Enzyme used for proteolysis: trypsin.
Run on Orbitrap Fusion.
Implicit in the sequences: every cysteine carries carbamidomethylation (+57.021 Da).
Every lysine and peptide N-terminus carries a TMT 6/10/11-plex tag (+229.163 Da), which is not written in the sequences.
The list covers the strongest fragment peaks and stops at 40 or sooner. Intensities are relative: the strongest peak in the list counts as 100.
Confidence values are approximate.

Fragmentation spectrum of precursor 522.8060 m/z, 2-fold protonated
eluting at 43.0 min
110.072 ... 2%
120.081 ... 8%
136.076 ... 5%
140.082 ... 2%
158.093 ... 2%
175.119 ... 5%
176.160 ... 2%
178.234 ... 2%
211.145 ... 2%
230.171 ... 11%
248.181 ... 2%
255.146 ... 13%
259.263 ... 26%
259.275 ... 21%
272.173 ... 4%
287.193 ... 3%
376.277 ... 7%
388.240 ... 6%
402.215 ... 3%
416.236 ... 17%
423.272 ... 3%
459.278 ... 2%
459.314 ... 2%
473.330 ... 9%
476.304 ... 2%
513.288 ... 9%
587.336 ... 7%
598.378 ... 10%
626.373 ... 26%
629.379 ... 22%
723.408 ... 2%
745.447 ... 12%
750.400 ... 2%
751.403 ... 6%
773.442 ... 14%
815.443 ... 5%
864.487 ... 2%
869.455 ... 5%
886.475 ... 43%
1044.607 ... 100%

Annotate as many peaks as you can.
ion	m/z
y1 +R	175.119
y2 +P	272.173
y5 +PLF	629.379
b1 +G	287.193
b2 +E	416.236
b3 +P	513.288
b4 +L	626.373
b5 +F	773.442
y1-NH3	158.093
y2-NH3	255.146
y3-NH3	402.215
a2	388.240
a4	598.378
a5	745.447
precursor	1044.607
immonium F	120.081
tag ion	230.171

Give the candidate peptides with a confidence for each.
GEPLFPR
Confidence in the match: almost certain, 99%

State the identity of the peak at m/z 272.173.
It is y2 at m/z 272.173: the last 2 residues (PR), charge 1+.

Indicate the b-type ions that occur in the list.
b1, b2, b3, b4 and b5.

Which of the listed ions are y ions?
y1, y2 and y5.